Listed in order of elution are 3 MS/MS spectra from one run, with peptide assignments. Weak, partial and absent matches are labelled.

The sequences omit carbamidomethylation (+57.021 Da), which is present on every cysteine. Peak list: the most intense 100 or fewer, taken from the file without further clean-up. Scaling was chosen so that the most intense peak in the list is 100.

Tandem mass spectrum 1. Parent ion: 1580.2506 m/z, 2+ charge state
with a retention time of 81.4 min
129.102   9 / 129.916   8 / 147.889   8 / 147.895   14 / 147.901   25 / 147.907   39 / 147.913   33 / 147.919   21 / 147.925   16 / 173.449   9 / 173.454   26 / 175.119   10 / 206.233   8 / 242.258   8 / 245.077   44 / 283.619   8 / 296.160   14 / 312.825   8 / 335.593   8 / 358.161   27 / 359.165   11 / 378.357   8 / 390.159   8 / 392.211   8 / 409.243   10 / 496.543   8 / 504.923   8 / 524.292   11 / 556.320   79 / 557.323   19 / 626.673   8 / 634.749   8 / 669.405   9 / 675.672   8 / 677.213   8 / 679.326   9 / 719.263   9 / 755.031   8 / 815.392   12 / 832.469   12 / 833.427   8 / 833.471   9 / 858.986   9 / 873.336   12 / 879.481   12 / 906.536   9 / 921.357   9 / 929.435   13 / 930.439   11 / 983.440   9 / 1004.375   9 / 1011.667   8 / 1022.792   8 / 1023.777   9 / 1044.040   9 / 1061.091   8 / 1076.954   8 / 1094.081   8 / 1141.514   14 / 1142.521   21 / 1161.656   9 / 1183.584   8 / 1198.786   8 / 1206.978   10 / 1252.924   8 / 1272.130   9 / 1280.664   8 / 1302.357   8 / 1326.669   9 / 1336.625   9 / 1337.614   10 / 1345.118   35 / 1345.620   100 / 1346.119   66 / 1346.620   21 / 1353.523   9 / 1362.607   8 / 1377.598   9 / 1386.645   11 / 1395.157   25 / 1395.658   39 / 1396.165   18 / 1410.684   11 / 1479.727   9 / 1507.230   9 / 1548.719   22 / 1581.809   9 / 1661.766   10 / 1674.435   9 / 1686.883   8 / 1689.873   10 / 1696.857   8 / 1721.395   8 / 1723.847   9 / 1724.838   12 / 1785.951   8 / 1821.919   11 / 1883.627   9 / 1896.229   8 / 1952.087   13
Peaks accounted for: 175.119: y_1+ +R | 556.320: y_5+ | 669.405: y_6+ +I | 832.469: y_7+ +Y | 245.077: b_2+ +DE | 358.161: b_3+ +I | 879.481: b_8+ | 359.165: b_3+ iso1 | 557.323: y_5+ iso1 | 833.471: y_7+ iso1
Rank 1: DEILPPTINYENPDPDCDLDYIPNVAR isolated at M+1
Chance of being right: 40%
Not ruled out: DEILPPTIN[+0.9840]YENPDPDCDLDYIPNVAR (prob. 30%); DEILPPTINYEN[+0.9840]PDPDCDLDYIPNVAR (prob. 15%)

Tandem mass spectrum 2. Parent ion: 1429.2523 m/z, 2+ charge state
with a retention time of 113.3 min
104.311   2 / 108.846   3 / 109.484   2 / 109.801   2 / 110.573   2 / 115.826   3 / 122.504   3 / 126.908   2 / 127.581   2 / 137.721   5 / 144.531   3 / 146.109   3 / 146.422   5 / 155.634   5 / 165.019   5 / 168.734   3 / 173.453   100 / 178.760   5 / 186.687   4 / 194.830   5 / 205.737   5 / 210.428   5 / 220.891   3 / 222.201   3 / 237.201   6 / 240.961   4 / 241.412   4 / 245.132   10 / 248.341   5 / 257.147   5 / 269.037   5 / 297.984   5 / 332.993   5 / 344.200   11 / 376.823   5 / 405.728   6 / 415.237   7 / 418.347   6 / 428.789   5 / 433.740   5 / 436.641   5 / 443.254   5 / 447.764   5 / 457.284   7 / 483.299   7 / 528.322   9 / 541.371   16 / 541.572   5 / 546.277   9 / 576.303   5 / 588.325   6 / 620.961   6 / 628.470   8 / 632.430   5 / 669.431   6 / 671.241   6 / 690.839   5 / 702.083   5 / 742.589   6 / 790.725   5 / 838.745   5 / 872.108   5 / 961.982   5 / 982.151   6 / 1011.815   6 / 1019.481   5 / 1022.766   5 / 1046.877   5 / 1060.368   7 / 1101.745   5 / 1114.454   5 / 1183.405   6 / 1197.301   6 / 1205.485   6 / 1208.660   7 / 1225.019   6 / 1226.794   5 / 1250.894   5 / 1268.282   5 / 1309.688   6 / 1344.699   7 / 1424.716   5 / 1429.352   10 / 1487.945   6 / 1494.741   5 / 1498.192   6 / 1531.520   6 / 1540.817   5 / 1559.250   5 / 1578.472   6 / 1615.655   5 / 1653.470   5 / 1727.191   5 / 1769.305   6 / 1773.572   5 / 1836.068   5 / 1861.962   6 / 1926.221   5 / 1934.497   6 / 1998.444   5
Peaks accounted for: 541.371: y_5+ | 245.132: b_2+ +LM | 344.200: b_3+ +V | 457.284: b_4+ +L | 588.325: b_5+ +M | 1344.699: y_12-CH4SO+
Rank 1: LMVLMAPTLTYTIDEIM[+15.9949]EYAPAILK isolated at M+1
Chance of being right: 45%

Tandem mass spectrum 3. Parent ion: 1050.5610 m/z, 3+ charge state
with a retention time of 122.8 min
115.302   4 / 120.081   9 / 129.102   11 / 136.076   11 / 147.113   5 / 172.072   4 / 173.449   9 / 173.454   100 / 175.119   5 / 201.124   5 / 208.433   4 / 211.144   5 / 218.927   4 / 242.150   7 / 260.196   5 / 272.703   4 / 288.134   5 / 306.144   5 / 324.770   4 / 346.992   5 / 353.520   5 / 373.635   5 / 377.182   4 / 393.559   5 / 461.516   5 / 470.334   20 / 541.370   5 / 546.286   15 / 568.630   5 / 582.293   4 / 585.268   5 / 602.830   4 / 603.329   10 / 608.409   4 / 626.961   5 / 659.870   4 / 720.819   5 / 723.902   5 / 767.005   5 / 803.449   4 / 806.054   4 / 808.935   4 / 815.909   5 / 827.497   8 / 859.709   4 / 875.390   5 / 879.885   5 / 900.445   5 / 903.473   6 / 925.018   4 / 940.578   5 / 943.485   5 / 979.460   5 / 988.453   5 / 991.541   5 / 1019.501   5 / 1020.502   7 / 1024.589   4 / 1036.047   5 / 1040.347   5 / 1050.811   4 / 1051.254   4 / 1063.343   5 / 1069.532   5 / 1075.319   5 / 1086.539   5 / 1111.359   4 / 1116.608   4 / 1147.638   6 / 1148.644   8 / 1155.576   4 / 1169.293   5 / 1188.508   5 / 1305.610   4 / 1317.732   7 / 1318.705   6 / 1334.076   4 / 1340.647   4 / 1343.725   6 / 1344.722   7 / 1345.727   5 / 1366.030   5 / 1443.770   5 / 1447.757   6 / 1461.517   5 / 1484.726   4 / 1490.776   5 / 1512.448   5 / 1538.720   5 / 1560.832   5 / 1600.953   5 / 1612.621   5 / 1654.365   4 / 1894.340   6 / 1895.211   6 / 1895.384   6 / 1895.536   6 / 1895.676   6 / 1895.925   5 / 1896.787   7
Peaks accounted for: 147.113: y_1+ +K | 1020.502: y_8+ | 1343.725: y_11+ +PII | 546.286: b_9++ | 602.830: b_10++ +L | 1317.732: b_11+ +L | 129.102: y_1-H2O+ | 120.081: immonium F | 136.076: immonium Y | 603.329: b_10++ iso1 | 1344.722: y_11+ iso1 | 1345.727: y_11+ iso2
Rank 1: YLHEAHLLNLLQTSGNPIIFYTDFISK isolated at M+2
Chance of being right: 55%

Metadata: Organisms in this study: Sulfurospirillum multivorans and Sulfurospirillum cavolei NBRC 109482. Proteomics of Sulfurospirillum multivorans and Sulfurospirillum cavolei to study fermentative hydrogen production. Cells were grown on pyruvate alone (fermentation) or pyruvate with fumarate as electron acceptor (respiration), and their proteomes were compared to identify the hydrogenase and enzymes involved in fermentation. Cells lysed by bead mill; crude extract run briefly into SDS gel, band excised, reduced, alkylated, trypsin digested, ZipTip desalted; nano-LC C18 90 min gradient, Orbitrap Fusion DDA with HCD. Proteolytic enzyme: trypsin. Spectra were recorded on Orbitrap Fusion using HCD fragmentation.